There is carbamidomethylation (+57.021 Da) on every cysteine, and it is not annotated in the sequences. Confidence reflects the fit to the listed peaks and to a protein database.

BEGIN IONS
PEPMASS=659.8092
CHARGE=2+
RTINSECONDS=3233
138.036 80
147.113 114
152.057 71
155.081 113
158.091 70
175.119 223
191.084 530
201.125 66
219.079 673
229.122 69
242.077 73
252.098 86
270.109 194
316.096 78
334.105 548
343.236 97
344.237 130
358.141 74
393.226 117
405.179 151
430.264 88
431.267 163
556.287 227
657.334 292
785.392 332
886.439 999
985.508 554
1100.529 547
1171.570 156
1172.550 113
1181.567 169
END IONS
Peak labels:
- y(1), 175.119
- y(3), 393.226
- y(4), 556.287
- y(5), 657.334
- y(6), 785.392
- y(7), 886.439
- y(8), 985.508
- y(9), 1100.529
- y(10), 1171.570
- b(2), 219.079
- b(3), 334.105
- y(1)-NH3, 158.091
- b(2)-CH4SO, 155.081
- b(3)-CH4SO, 270.109
- b(3)-H2O, 316.096
- a(2), 191.084
- internal VT, 201.125
Proposed sequence: M[+15.9949]ADVTQTYFAR
ID confidence: 0.99
Lower-ranked matches: nothing close
Elemental formula: C57H87N15O19S; From protein: Peptidase M20 dimerisation domain-containing protein (Rmet_3665, Q1LH39); Residues: 277-287; Residues whose order the peaks leave open: F9-A10

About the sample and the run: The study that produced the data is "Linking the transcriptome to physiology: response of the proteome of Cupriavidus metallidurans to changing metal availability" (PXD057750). This sample is of Cupriavidus metallidurans CH34 origin. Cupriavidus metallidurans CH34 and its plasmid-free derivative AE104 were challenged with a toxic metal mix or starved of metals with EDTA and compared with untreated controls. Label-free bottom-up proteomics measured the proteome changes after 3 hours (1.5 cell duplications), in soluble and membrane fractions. Conditions of this sample: medium: Tris-buffered mineral salt medium with sodium gluconate. Enzyme: trypsin. Instrument: Orbitrap Exploris 480 (fragmentation by HCD).